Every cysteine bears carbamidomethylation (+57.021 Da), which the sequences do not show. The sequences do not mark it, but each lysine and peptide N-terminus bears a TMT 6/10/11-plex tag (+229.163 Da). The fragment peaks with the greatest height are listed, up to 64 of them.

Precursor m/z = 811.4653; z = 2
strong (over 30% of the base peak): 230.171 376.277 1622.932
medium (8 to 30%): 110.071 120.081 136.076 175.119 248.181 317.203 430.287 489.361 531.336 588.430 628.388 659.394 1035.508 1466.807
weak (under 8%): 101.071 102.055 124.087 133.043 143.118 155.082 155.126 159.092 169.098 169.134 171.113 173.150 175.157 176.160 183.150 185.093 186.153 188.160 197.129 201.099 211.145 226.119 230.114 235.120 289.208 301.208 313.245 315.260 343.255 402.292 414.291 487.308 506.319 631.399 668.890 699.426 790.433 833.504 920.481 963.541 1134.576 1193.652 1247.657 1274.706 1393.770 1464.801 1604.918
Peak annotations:
376.277  y1+ +K
489.361  y2+ +L
588.430  y3+ +V
963.541  y6+ +MED
317.203  b1+ +S
430.287  b2+ +L
531.336  b3+ +T
659.394  b4+ +Q
790.433  b5+ +M
289.208  a1+
402.292  a2+
631.399  a4+
101.071  imm Q
102.055  imm E
230.171  intact tag
Candidate sequences:
#1 SLTQMEDVLK, 99%
Modified residues: only the fixed ones; Calculated mass: 1620.9162 Da; Mass error: -0.1 ppm; Share of listed intensity explained: 44%; Backbone bonds with an ion: 8 of 9; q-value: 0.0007; Organism: Homo sapiens; Observed mass: 1620.916 Da; Residues whose order the peaks leave open: E6-D7

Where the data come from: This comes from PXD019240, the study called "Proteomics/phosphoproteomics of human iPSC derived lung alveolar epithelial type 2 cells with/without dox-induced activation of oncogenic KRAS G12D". Origin (species): Homo sapiens. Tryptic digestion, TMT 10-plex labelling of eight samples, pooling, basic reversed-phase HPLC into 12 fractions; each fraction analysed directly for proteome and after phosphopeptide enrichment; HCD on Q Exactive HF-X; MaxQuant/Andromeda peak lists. Experimental condition: strain: iPSC line with NKX2-1 GFP and SFTPC tdTomato reporters; material: iPSC-derived alveolar epithelial type 2 cells; genotype: doxycycline-inducible KRAS G12D in AAVS1; extract: whole proteome; tmt mix: doxycycline vs vehicle. The digesting enzyme was trypsin. Mass spectrometer used: Q Exactive HF-X. Fragment peaks have been charge-reduced to 1+ wherever their charge could be determined.